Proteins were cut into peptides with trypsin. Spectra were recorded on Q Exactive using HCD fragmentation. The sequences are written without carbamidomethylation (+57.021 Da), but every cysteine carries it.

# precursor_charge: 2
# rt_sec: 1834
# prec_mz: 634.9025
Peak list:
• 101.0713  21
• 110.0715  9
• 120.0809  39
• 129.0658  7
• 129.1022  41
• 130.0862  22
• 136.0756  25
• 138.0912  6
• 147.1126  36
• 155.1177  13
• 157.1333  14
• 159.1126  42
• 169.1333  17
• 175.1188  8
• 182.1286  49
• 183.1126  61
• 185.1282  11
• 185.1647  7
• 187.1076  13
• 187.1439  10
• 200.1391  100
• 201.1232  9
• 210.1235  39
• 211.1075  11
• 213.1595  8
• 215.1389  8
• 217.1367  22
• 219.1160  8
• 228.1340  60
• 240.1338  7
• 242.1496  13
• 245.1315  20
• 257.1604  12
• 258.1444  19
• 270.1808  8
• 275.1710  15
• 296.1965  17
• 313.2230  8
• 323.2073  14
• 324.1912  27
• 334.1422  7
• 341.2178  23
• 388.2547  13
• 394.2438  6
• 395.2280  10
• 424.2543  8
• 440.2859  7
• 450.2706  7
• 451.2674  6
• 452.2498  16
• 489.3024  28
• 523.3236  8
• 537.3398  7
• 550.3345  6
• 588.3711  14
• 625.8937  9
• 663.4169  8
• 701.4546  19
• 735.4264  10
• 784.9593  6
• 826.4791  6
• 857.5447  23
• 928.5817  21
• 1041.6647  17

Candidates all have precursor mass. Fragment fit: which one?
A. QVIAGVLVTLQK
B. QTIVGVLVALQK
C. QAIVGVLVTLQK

A, namely QVIAGVLVTLQK.

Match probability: 99%
Fragment ions: a1 101.0713; int AG 129.0658; y1-H2O 129.1022; y1-NH3 130.0862; y1 147.1126; int IA-CO 157.1333; int VT-H2O 183.1126; int IA 185.1282; int VI-CO 185.1647; int TL-CO 187.1439; a2 200.1391; int VT 201.1232; b2-H2O 210.1235; b2-NH3 211.1075; int VI 213.1595; int TL 215.1389; b2 228.1340; int LQ 242.1496; y2-H2O 257.1604; y2-NH3 258.1444; int GVL 270.1808; y2 275.1710; a3 313.2230; b3-H2O 323.2073; b3-NH3 324.1912; b3 341.2178; y3 388.2547; b4-H2O 394.2438; b4-NH3 395.2280; b5-H2O 451.2674; b5-NH3 452.2498; y4 489.3024; b6-H2O 550.3345; y5 588.3711; prec-H2O++ 625.8937; b7-H2O 663.4169; y6 701.4546; y8 857.5447; y9 928.5817; y10 1041.6647